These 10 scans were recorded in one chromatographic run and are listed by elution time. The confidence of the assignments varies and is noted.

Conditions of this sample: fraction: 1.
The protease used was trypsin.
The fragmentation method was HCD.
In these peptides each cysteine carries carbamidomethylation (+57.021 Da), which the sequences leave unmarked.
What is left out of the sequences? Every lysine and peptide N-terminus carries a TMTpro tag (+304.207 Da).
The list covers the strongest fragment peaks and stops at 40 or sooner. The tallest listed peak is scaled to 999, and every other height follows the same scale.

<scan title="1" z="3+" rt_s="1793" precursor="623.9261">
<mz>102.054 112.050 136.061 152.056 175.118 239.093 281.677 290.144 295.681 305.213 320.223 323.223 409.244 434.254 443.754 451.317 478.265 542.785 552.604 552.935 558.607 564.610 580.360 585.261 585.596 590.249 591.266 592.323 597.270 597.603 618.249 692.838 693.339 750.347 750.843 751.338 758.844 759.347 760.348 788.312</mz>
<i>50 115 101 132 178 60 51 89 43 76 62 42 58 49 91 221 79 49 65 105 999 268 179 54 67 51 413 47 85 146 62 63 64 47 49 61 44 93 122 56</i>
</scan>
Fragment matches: {"175.118": "y1 +R", "290.144": "y2 +D", "590.249": "y5 +NGE", "434.254": "b1 +E", "295.681": "b2^2 +R", "409.244": "b4^2 +LN", "788.312": "y7-H3PO4", "443.754": "b5-H3PO4^2", "591.266": "prec-H3PO4^3", "618.249": "prec-NH3^3", "102.054": "immonium E", "305.213": "intact tag"}
Best match: ERLNS[Phospho]S[Phospho]ENGEDR, 0.98

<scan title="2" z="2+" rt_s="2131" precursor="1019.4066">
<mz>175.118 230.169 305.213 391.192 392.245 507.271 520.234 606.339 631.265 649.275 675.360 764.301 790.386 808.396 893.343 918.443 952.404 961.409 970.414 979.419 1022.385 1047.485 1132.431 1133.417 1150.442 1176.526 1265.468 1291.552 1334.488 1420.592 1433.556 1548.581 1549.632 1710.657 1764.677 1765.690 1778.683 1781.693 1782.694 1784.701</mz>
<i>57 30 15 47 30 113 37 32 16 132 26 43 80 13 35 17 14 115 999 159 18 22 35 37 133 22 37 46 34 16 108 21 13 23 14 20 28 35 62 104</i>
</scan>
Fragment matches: {"175.118": "y1 +R", "391.192": "y3 +SE", "520.234": "y4 +E", "649.275": "y5 +E", "764.301": "y6 +D", "893.343": "y7 +E", "1022.385": "y8 +E", "1150.442": "y9 +Q", "1265.468": "y10 +D", "392.245": "b1 +S", "507.271": "b2 +D", "606.339": "b3 +V", "631.265": "y5-H2O", "1132.431": "y9-H2O", "1133.417": "y9-NH3", "1334.488": "y11-H3PO4", "1433.556": "y12-H3PO4", "1548.581": "y13-H3PO4", "675.360": "b4-H3PO4", "790.386": "b5-H3PO4", "918.443": "b6-H3PO4", "1047.485": "b7-H3PO4", "1176.526": "b8-H3PO4", "1291.552": "b9-H3PO4", "1420.592": "b10-H3PO4", "1549.632": "b11-H3PO4", "970.414": "prec-H3PO4^2", "305.213": "intact tag"}
Best match: SDVS[Phospho]DQEEDEESER, 0.99

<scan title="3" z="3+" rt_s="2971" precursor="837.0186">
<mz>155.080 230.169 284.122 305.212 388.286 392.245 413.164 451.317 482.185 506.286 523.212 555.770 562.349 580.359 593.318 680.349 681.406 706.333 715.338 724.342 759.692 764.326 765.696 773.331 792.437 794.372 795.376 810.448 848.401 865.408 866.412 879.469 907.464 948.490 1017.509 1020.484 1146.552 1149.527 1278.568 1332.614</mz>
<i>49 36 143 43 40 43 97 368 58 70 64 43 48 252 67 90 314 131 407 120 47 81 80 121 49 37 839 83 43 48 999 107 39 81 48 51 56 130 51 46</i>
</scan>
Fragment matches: {"451.317": "y1 +K", "580.359": "y2 +E", "681.406": "y3 +T", "810.448": "y4 +E", "392.245": "b1 +S", "506.286": "b2 +N", "593.318": "b3 +S", "680.349": "b4 +S", "795.376": "b5 +D", "866.412": "b6 +A", "1020.484": "b8 +PG", "1149.527": "b9 +E", "1278.568": "b10 +E", "562.349": "y2-H2O", "792.437": "y4-H2O", "879.469": "y5-H3PO4", "773.331": "y11-H3PO4^2", "848.401": "b6-H2O", "155.080": "PG internal", "284.122": "DAP internal", "413.164": "PGEE internal", "305.212": "intact tag"}
Best match: SNSSDAPGEESS[Phospho]S[Phospho]ETEK, 0.55; else SNSSDAPGEES[Phospho]SS[Phospho]ETEK, 0.35; else SNSSDAPGEES[Phospho]S[Phospho]SETEK, 0.05

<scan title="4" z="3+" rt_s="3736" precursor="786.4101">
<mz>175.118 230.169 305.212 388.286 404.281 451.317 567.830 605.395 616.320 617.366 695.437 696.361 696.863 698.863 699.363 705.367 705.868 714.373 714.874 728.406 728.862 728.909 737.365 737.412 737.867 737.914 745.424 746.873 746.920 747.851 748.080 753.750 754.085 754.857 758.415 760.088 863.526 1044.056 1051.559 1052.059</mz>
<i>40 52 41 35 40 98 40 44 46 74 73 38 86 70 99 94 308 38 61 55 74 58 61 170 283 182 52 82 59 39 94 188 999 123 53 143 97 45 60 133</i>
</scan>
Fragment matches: {"451.317": "y1 +K", "695.437": "y3 +PF", "863.526": "y5 +PA", "567.830": "y7^2 +RD", "747.851": "b10^2", "617.366": "b3-H3PO4", "745.424": "b4-H3PO4", "698.863": "b10-H3PO4^2", "753.750": "prec-H3PO4^3", "305.212": "intact tag", "699.363": "b10-H3PO4^2 iso1"}
Best match: RSS[Phospho]QPPADRDPAPFK, 0.50; else RS[Phospho]SQPPADRDPAPFK, 0.40

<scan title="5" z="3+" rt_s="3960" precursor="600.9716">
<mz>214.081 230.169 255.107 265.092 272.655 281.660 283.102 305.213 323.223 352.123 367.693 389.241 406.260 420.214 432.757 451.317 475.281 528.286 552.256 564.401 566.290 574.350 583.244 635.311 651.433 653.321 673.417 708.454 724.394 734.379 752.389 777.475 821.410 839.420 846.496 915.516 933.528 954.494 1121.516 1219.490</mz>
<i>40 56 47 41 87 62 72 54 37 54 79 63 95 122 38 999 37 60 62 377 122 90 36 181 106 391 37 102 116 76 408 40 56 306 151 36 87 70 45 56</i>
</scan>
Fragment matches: {"451.317": "y1 +K", "564.401": "y2 +I", "651.433": "y3 +S", "708.454": "y4 +G", "406.260": "b1 +T", "566.290": "b2 +C", "653.321": "b3 +S", "752.389": "b4 +V", "839.420": "b5 +S", "777.475": "y5-H3PO4", "389.241": "y5-H3PO4^2", "432.757": "y6-H3PO4^2", "635.311": "b3-H2O", "734.379": "b4-H2O", "821.410": "b5-H2O", "1219.490": "b9-H2O", "724.394": "a4", "305.213": "intact tag"}
Best match: TCSVSSS[Phospho]GSIK, 0.95

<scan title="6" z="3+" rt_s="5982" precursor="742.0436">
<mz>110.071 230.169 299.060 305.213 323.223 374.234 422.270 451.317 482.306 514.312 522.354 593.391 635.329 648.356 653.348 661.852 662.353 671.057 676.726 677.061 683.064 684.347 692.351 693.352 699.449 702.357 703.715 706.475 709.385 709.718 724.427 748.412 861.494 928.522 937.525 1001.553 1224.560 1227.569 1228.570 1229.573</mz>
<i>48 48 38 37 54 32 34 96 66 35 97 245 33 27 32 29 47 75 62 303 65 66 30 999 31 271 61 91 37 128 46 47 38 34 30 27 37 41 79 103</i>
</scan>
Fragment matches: {"451.317": "y1 +K", "522.354": "y2 +A", "593.391": "y3 +A", "706.475": "y4 +I", "422.270": "y5^2 +H", "514.312": "y7^2 +PS", "635.329": "b4-H3PO4", "748.412": "b5-H3PO4", "861.494": "b6-H3PO4", "709.385": "prec-H3PO4^3", "110.071": "immonium H", "305.213": "intact tag"}
Best match: S[Phospho]SSSLLAS[Phospho]PSHIAAK, 0.40; else SSS[Phospho]SLLAS[Phospho]PSHIAAK, 0.20; else SS[Phospho]SSLLAS[Phospho]PSHIAAK, 0.15; else SSSS[Phospho]LLAS[Phospho]PSHIAAK, 0.15

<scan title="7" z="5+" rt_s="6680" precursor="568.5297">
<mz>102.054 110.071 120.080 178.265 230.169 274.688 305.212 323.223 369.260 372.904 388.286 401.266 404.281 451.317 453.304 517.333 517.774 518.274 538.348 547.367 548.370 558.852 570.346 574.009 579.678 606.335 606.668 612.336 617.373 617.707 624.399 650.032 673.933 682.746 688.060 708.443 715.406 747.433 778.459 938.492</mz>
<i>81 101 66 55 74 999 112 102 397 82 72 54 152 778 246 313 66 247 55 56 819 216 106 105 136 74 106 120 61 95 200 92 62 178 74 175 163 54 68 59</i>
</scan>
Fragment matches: {"451.317": "y1 +K", "548.370": "y2 +P", "274.688": "y2^2", "778.459": "y4 +TE", "369.260": "b1^2 +K", "453.304": "b3^2 +PA", "517.333": "b4^2 +Q", "624.399": "b6^2 +TL", "673.933": "b7^2 +V", "612.336": "b11^3", "650.032": "b12^3 +L", "747.433": "y11-H3PO4^2", "558.852": "b5-H2O^2", "708.443": "b8-H3PO4^2", "102.054": "immonium E", "110.071": "immonium H", "305.212": "intact tag"}
Best match: KPAQTLVS[Phospho]PSHLLTEPK, 0.90

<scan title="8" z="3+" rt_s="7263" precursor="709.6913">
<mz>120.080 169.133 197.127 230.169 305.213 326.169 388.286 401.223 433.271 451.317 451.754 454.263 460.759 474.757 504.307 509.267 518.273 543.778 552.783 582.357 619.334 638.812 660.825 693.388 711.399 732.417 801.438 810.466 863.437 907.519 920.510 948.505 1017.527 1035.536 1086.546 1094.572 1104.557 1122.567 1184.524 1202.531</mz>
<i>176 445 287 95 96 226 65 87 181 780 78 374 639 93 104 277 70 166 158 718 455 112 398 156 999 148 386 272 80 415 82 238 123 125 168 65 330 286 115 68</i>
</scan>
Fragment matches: {"451.317": "y1 +K", "582.357": "y2 +M", "711.399": "y3 +E", "810.466": "y4 +V", "907.519": "y5 +P", "454.263": "y5^2", "433.271": "b1 +Q", "504.307": "b2 +A", "619.334": "b3 +D", "732.417": "b4 +L", "693.388": "y3-H2O", "801.438": "b5-H3PO4", "948.505": "b6-H3PO4", "1035.536": "b7-H3PO4", "1122.567": "b8-H3PO4", "1202.531": "b8-H2O", "169.133": "PV-CO internal", "197.127": "PV internal", "326.169": "PVE internal", "120.080": "immonium F", "305.213": "intact tag"}
Best match: QADLS[Phospho]FSSPVEMK, 0.99

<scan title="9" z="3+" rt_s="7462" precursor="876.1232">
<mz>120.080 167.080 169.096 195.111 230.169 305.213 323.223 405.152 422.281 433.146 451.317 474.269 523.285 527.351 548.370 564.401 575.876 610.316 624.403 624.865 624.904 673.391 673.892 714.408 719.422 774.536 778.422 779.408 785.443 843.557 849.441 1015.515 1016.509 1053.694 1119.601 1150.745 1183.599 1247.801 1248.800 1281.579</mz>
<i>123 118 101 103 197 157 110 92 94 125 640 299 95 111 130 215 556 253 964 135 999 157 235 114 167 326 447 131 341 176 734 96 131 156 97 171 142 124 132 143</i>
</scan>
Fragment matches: {"451.317": "y1 +K", "564.401": "y2 +I", "774.536": "y4 +PI", "624.865": "y8^2", "673.391": "y9^2 +P", "523.285": "b2 +M[Oxidation]A", "610.316": "b3 +S", "849.441": "b6 +PAA", "1281.579": "b10", "843.557": "y5-H3PO4", "422.281": "y5-H3PO4^2", "1053.694": "y7-H3PO4", "527.351": "y7-H3PO4^2", "1150.745": "y8-H3PO4", "575.876": "y8-H3PO4^2", "1247.801": "y9-H3PO4", "624.403": "y9-H3PO4^2", "714.408": "b5-CH4SO", "785.443": "b6-CH4SO", "1015.515": "b8-H3PO4", "1183.599": "b10-H3PO4", "169.096": "PA internal", "195.111": "PP internal", "433.146": "APS[Phospho]P internal", "305.213": "intact tag", "624.904": "y9-H3PO4^2 iso1", "673.892": "y9^2 iso1", "1248.800": "y9-H3PO4 iso1"}
Best match: M[Oxidation]ASPAAPS[Phospho]PAPPPIS[Phospho]PIIK, 0.98

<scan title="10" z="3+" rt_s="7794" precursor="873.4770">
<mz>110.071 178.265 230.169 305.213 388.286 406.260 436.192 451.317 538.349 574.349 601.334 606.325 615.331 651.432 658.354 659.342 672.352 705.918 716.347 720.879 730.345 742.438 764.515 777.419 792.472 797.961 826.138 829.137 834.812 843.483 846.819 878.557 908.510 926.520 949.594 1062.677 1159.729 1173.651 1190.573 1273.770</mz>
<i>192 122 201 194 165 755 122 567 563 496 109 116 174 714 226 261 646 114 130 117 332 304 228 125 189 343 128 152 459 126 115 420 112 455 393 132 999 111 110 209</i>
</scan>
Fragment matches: {"451.317": "y1 +K", "538.349": "y2 +S", "651.432": "y3 +L", "764.515": "y4 +I", "878.557": "y5 +N", "949.594": "y6 +A", "1062.677": "y7 +L", "1159.729": "y8 +P", "1273.770": "y9 +N", "705.918": "y10^2 +H", "797.961": "y12^2 +PS", "406.260": "b1 +T", "574.349": "b3 +PA", "742.438": "b5 +PA", "843.483": "b6 +T", "730.345": "b11^2", "926.520": "b7-H3PO4", "1190.573": "b9-H2O", "436.192": "PSHN internal", "110.071": "immonium H", "305.213": "intact tag"}
Best match: TPAPATT[Phospho]PSHNPLANILSK, 0.98